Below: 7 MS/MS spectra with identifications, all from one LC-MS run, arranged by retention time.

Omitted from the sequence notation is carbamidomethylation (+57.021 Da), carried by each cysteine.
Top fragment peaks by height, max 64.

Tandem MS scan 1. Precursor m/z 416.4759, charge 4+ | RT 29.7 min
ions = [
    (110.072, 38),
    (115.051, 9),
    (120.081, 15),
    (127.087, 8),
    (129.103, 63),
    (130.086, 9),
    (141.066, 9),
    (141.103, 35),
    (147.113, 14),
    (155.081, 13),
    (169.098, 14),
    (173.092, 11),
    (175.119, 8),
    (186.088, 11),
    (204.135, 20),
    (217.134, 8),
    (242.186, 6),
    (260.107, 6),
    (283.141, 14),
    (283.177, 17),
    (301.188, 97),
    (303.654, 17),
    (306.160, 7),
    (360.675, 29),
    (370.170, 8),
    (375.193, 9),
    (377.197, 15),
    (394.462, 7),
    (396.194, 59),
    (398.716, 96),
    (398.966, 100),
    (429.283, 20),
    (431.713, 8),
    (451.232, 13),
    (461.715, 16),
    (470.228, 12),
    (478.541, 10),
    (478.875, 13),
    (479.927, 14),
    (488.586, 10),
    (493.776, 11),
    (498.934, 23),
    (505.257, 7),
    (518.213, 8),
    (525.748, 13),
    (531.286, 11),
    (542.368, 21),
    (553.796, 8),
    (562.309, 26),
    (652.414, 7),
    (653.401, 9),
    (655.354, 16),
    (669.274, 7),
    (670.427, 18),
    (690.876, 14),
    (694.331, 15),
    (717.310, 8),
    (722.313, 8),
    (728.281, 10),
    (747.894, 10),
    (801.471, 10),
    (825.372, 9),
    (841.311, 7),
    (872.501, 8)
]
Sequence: APGGASVHNAMQLKPGK
Reliability: 99%
Chemical formula: C71H119N23O21S
Theoretical neutral mass: 1661.8672 Da
Share of listed intensity explained: 73%
Neutral mass: 1661.874 Da
Residues whose order the peaks leave open: S6-V7
Peak identities: {"398.966": "y_16⁴⁺ isotope", "301.188": "y_3", "398.716": "y_16⁴⁺", "129.103": "y_1-H2O", "396.194": "b_9²⁺", "110.072": "H immonium", "141.103": "a_2", "562.309": "y_10²⁺", "498.934": "y_15³⁺", "542.368": "y_5", "204.135": "y_2", "429.283": "y_4", "670.427": "y_6", "283.177": "y_3-H2O", "655.354": "y_12²⁺", "147.113": "y_1", "690.876": "y_13²⁺", "479.927": "y_14³⁺", "283.141": "b_4", "169.098": "b_2", "155.081": "internal PG", "186.088": "internal NA", "531.286": "y_16³⁺", "493.776": "y_9²⁺", "747.894": "y_15²⁺", "801.471": "y_7", "130.086": "y_1-NH3", "653.401": "y_6-NH3", "115.051": "internal GG", "127.087": "internal PG-CO", "431.713": "b_10²⁺", "872.501": "y_8", "553.796": "y_10-NH3²⁺", "242.186": "internal LK", "260.107": "internal MQ"}

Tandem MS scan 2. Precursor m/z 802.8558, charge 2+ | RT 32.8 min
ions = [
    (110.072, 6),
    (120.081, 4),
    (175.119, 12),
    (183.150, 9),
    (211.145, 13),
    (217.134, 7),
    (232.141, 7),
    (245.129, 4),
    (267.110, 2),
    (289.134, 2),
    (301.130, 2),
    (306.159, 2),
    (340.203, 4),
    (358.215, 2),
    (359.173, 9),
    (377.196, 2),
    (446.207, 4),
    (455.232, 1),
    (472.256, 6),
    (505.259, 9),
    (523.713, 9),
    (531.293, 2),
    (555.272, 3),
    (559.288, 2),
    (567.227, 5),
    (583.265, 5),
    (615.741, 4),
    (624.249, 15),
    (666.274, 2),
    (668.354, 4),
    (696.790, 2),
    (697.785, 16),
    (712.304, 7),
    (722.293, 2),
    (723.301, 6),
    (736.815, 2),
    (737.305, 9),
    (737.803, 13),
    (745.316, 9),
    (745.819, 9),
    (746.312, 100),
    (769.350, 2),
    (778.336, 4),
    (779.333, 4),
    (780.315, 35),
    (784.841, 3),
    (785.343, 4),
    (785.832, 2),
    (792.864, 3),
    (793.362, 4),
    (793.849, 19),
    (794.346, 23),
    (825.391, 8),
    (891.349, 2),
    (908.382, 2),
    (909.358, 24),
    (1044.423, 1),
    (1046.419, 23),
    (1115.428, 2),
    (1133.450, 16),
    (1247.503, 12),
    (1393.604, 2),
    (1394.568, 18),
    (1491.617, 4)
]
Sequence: IPFN[Deamidated]SHEGGCGAAMR
Reliability: 99%
Chemical formula: C66H101N21O22S2
Theoretical neutral mass: 1603.6871 Da
Share of listed intensity explained: 58%
Neutral mass: 1603.697 Da
Residues whose order the peaks leave open: N4-H6, G8-C10, G11-A12
Peak identities: {"746.312": "y_14²⁺", "794.346": "precursor-NH3²⁺", "793.849": "precursor-H2O²⁺", "1394.568": "y_13", "697.785": "y_13²⁺", "624.249": "y_12²⁺", "737.803": "y_14-NH3²⁺", "211.145": "b_2", "1247.503": "y_12", "175.119": "y_1", "737.305": "y_14-H2O²⁺", "183.150": "a_2", "505.259": "y_5", "217.134": "internal PF-CO", "110.072": "H immonium", "340.203": "b_3-H2O", "120.081": "F immonium", "245.129": "internal PF", "615.741": "y_12-NH3²⁺", "779.333": "y_8", "1491.617": "y_14", "891.349": "y_9-NH3", "908.382": "y_9", "377.196": "y_3", "306.159": "y_2", "267.110": "internal HE", "289.134": "y_2-NH3", "358.215": "b_3", "1115.428": "y_11-NH3", "455.232": "b_4-H2O"}

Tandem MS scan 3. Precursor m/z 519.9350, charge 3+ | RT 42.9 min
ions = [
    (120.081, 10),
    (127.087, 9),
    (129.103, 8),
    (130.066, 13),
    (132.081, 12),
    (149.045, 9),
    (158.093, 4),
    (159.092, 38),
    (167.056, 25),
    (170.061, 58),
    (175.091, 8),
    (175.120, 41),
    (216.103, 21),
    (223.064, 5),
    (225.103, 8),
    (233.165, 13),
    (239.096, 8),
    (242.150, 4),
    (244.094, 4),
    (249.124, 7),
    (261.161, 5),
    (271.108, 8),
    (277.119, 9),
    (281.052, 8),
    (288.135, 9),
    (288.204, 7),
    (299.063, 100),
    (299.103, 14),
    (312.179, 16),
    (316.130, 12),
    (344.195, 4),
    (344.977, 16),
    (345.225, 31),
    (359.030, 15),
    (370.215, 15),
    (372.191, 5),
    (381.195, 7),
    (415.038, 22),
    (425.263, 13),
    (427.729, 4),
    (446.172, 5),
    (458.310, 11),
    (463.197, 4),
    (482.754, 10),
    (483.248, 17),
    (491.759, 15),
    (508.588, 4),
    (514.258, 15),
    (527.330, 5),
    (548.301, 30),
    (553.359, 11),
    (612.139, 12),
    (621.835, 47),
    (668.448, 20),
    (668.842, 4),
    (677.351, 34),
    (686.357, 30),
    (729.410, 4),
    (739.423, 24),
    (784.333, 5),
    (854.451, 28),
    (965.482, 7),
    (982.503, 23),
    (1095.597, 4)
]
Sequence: WEFLQDGEKIHR
Reliability: 99%
Chemical formula: C71H104N20O20
Theoretical neutral mass: 1556.7736 Da
Share of listed intensity explained: 51%
Neutral mass: 1556.783 Da
Residues whose order the peaks leave open: G7-E8
Peak identities: {"621.835": "y_10²⁺", "175.120": "y_1", "159.092": "W immonium", "677.351": "y_11-H2O²⁺", "686.357": "y_11²⁺", "548.301": "y_9²⁺", "854.451": "y_7", "739.423": "y_6", "982.503": "y_8", "483.248": "y_8-NH3²⁺", "312.179": "y_2", "491.759": "y_8²⁺", "514.258": "precursor-NH3³⁺", "370.215": "y_6²⁺", "425.263": "y_3", "233.165": "internal FL-CO", "316.130": "b_2", "553.359": "y_4", "120.081": "F immonium", "482.754": "y_8-H2O²⁺", "288.135": "a_2", "277.119": "internal EF", "249.124": "internal EF-CO", "965.482": "y_8-NH3", "261.161": "internal FL", "427.729": "y_7²⁺", "1095.597": "y_9", "463.197": "b_3", "158.093": "y_1-NH3", "242.150": "internal LQ", "244.094": "internal QD"}

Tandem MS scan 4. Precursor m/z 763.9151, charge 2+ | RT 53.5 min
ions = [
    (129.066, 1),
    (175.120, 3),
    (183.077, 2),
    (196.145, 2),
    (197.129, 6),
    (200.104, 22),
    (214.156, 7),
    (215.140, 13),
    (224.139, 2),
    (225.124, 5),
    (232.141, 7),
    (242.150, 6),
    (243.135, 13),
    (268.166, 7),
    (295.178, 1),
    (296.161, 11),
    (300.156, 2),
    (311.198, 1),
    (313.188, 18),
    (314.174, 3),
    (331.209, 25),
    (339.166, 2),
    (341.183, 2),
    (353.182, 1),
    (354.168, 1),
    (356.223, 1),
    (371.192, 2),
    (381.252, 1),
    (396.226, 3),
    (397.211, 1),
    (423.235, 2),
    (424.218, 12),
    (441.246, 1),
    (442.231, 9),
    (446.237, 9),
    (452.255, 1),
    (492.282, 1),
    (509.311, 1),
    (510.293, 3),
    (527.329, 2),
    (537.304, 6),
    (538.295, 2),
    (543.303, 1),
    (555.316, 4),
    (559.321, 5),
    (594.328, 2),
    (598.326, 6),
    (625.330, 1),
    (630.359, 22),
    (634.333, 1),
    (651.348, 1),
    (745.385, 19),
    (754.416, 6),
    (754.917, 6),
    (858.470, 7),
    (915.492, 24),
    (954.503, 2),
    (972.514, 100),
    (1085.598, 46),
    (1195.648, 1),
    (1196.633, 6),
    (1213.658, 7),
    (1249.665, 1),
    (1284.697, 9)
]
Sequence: Q[Deamidated]LAQLGGLDALDVGR
Reliability: 90%
Could also be: QLAQLGGLDALDVGR picked at isotope +1 5%
The 1 Da shift has two readings: isotope or deamidation.
Chemical formula: C65H111N19O23
Theoretical neutral mass: 1525.8100 Da
Share of listed intensity explained: 86%
Neutral mass: 1525.816 Da
Residues whose order the peaks leave open: Q1-L2
Peak identities under the best match: {"972.514": "y_10", "1085.598": "y_11", "331.209": "y_3", "915.492": "y_9", "630.359": "y_6", "200.104": "internal AQ", "745.385": "y_7", "313.188": "internal LAQ", "243.135": "b_2", "215.140": "a_2", "424.218": "b_4-H2O", "296.161": "b_3-H2O", "1284.697": "y_13", "442.231": "b_4", "446.237": "y_4", "858.470": "y_8", "1213.658": "y_12", "214.156": "internal QL-CO", "232.141": "y_2", "598.326": "y_12-H2O²⁺", "242.150": "internal QL", "537.304": "b_5-H2O", "559.321": "y_5", "225.124": "b_2-H2O", "555.316": "b_5", "314.174": "b_3", "175.120": "y_1", "300.156": "internal LDA", "594.328": "b_6-H2O", "954.503": "y_10-H2O", "634.333": "y_13-NH3²⁺", "651.348": "b_7-H2O", "1195.648": "y_12-H2O", "543.303": "y_11²⁺"}

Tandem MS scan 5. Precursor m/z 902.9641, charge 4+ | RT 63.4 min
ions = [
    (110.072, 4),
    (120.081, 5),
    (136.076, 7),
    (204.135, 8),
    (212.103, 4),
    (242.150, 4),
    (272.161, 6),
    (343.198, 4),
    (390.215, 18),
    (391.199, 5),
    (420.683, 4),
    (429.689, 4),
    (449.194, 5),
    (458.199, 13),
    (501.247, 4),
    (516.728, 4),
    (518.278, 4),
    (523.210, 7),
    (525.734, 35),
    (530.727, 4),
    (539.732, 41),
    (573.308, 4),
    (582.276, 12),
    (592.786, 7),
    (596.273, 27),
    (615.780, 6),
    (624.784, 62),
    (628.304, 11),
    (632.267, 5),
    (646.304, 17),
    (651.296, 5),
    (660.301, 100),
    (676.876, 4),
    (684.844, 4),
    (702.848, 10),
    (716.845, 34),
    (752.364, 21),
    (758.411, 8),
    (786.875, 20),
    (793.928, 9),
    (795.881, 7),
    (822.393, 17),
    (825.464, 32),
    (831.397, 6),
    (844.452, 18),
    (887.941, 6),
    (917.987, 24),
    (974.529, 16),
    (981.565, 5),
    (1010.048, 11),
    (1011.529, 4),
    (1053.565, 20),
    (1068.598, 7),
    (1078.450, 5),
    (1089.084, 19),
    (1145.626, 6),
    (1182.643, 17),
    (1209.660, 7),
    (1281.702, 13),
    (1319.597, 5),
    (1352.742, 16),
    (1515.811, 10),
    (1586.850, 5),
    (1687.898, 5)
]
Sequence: M[Oxidation]THHHPTGYLGALASALFTAYAVNSRPPLQWGK
Reliability: 99%
Chemical formula: C165H246N46O44S
Theoretical neutral mass: 3607.8147 Da
Share of listed intensity explained: 86%
Neutral mass: 3607.827 Da
Residues whose order the peaks leave open: M1-H4, H5-T7, P27-L29, G32-K33
Peak identities: {"660.301": "b_12²⁺", "624.784": "b_11²⁺", "539.732": "b_9²⁺", "716.845": "b_13²⁺", "825.464": "y_7", "596.273": "b_10²⁺", "917.987": "y_16²⁺", "752.364": "b_14²⁺", "1053.565": "y_19²⁺", "786.875": "b_15-H2O²⁺", "1089.084": "y_20²⁺", "844.452": "y_15²⁺", "390.215": "y_3", "1182.643": "y_10", "822.393": "b_16-H2O²⁺", "974.529": "y_17²⁺", "1352.742": "y_12", "1281.702": "y_11", "458.199": "b_8²⁺", "1010.048": "y_18²⁺", "1515.811": "y_13", "793.928": "y_14²⁺", "758.411": "y_13²⁺", "204.135": "y_2", "1068.598": "y_9", "1209.660": "y_23²⁺", "523.210": "b_4", "795.881": "b_15²⁺", "136.076": "Y immonium", "1145.626": "y_21²⁺", "272.161": "internal LAS", "615.780": "b_11-H2O²⁺", "831.397": "b_16²⁺", "887.941": "b_17²⁺", "651.296": "b_12-H2O²⁺", "1687.898": "y_15", "1586.850": "y_14", "1078.450": "b_9", "449.194": "b_8-H2O²⁺", "391.199": "internal GYLG", "981.565": "y_8", "1319.597": "b_12", "120.081": "F immonium", "343.198": "internal ALAS", "676.876": "y_12²⁺", "530.727": "b_9-H2O²⁺", "242.150": "internal LQ", "429.689": "b_7²⁺", "501.247": "y_4-NH3", "420.683": "b_7-H2O²⁺", "110.072": "H immonium", "518.278": "y_4"}

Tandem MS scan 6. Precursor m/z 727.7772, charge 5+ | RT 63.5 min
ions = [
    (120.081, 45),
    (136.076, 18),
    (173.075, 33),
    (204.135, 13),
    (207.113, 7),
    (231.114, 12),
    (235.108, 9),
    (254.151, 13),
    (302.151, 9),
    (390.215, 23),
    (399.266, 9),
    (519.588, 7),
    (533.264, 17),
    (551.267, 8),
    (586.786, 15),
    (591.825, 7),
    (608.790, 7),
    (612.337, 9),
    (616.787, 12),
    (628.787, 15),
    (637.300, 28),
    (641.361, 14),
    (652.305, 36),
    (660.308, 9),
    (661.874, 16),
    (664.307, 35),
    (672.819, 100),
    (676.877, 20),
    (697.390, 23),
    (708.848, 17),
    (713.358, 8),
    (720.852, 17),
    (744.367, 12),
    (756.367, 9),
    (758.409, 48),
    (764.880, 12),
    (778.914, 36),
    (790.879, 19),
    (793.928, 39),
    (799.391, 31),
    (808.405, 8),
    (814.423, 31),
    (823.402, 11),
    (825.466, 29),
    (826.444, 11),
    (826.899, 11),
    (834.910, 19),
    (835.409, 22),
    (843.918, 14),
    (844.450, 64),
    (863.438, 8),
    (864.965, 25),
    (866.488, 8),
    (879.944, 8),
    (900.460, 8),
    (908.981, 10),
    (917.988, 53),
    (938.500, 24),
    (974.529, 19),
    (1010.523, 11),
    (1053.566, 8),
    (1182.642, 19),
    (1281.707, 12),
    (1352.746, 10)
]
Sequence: [Acetyl]-MTHHHPTGYLGALASALFTAYAVNSRPPLQWGK
Reliability: 90%
Chemical formula: C167H248N46O44S
Theoretical neutral mass: 3633.8303 Da
Share of listed intensity explained: 45%
Neutral mass: 3633.850 Da
Residues whose order the peaks leave open: M1-A14, S15-A16, N24-R26, P27-Q30, G32-K33
Peak identities: {"844.450": "y_15²⁺", "917.988": "y_16²⁺", "758.409": "y_13²⁺", "120.081": "F immonium", "793.928": "y_14²⁺", "664.307": "b_12-H2O²⁺", "825.466": "y_7", "390.215": "y_3", "835.409": "b_16-H2O²⁺", "676.877": "y_12²⁺", "1182.642": "y_10", "974.529": "y_17²⁺", "136.076": "Y immonium", "720.852": "b_13-H2O²⁺", "628.787": "b_11-H2O²⁺", "641.361": "y_11²⁺", "204.135": "y_2", "1281.707": "y_11", "1352.746": "y_12", "908.981": "y_16-H2O²⁺", "756.367": "b_14-H2O²⁺", "235.108": "internal AY", "1053.566": "y_19²⁺", "207.113": "internal AY-CO", "591.825": "y_10²⁺"}

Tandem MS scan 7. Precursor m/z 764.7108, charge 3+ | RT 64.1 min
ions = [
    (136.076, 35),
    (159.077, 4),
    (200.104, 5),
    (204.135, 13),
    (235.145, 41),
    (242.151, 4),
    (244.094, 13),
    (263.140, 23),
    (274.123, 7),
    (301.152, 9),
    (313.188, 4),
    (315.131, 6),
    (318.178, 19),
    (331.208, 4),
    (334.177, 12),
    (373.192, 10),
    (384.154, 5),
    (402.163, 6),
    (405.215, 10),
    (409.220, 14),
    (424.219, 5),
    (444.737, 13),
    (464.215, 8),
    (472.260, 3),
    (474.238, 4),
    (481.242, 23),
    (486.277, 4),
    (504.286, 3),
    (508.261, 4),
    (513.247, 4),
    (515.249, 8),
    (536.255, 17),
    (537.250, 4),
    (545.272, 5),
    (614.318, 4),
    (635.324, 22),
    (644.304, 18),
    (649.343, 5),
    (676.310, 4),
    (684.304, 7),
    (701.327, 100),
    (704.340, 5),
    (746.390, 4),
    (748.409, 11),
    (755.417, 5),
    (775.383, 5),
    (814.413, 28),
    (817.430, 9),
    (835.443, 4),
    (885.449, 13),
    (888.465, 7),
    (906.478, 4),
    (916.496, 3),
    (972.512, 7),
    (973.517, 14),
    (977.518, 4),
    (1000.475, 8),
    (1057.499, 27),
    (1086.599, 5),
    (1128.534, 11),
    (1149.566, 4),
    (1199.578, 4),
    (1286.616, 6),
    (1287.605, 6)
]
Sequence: EKYVAAMVLSAAGDALGYYNGK picked at isotope +1
Reliability: 90%
Chemical formula: C103H159N25O32S
Theoretical neutral mass: 2290.1304 Da
Share of listed intensity explained: 67%
Neutral mass: 2291.111 Da (M+1 peak)
Residues whose order the peaks leave open: E1-L9, G21-K22
Peak identities: {"701.327": "y_6", "235.145": "internal YV-CO", "136.076": "Y immonium", "814.413": "y_7", "1057.499": "y_10", "263.140": "internal YV", "481.242": "y_4", "318.178": "y_3", "644.304": "y_5", "885.449": "y_8", "244.094": "internal AGD", "204.135": "y_2", "334.177": "internal YVA", "1128.534": "y_11", "405.215": "internal YVAA", "373.192": "internal VAAM", "301.152": "y_3-NH3", "1000.475": "y_9", "464.215": "y_4-NH3", "684.304": "y_6-NH3", "274.123": "internal AAM", "315.131": "internal AAGD", "1286.616": "y_13", "775.383": "b_7-H2O", "384.154": "internal GYY", "200.104": "internal AAG", "242.151": "internal VAA", "1199.578": "y_12", "159.077": "internal SA"}

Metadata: The sample was prepared from Homo sapiens. Enzyme: trypsin. The peptide ions were fragmented by HCD.